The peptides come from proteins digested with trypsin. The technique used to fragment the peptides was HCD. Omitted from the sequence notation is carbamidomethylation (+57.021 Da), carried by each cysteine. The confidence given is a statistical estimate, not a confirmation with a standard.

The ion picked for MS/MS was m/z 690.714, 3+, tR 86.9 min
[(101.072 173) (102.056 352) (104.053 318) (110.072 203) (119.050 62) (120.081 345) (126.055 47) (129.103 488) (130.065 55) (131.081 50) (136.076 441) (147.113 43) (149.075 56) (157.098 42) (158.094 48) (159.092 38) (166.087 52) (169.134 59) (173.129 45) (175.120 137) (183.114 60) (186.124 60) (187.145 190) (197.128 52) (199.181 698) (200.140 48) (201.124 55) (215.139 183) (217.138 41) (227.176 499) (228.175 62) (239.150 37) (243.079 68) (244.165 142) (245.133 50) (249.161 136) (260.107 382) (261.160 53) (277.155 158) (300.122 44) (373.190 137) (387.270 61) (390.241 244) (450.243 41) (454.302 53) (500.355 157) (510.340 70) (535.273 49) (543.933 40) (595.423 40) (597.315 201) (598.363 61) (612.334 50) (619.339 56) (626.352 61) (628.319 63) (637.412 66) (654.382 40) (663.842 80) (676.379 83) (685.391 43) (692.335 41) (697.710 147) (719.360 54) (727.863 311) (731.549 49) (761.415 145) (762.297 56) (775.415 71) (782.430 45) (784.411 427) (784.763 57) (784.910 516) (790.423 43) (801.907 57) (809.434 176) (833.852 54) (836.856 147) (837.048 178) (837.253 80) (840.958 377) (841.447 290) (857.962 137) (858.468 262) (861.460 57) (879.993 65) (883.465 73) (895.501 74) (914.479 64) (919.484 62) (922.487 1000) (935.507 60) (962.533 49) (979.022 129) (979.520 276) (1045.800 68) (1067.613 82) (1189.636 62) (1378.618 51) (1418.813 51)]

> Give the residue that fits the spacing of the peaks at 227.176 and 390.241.
Peak-to-peak difference 163.065; matches tyrosine (Y), residue mass 163.063.

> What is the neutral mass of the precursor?
Applying (m/z − 1.00728) × 3 yields 2069.120 Da.

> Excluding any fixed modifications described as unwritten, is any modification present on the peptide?
No, none to report.

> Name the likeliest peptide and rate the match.
ILYLIQAWAHAFRNEPK (confidence 99%)

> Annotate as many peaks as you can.
ion	m/z
y1	147.113
y2	244.165
y6	790.423
y7	861.460
y9²⁺	535.273
y10²⁺	628.319
y11²⁺	663.842
y12²⁺	727.863
y13²⁺	784.411
y14²⁺	840.958
y15²⁺	922.487
y16²⁺	979.022
b2	227.176
b3	390.241
b16²⁺	962.533
y1-H2O	129.103
y12-NH3²⁺	719.360
y13-H2O²⁺	775.415
a2	199.181
Q immonium	101.072
E immonium	102.056
H immonium	110.072
F immonium	120.081
Y immonium	136.076
W immonium	159.092
y13²⁺ isotope	784.910
y16²⁺ isotope	979.520

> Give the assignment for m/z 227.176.
The peak at m/z 227.176 belongs to b2, i.e. the first 2 residues (IL), charge 1+.

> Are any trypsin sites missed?
Missed cleavage count: 1; located after R13.

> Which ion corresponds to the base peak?
m/z 922.487 is labelled y15²⁺, which refers to the last 15 residues (YLIQAWAHAFRNEPK), charge 2+.

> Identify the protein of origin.
Hepatocyte growth factor-regulated tyrosine kinase substrate (HGS, O14964), residues 108 to 124.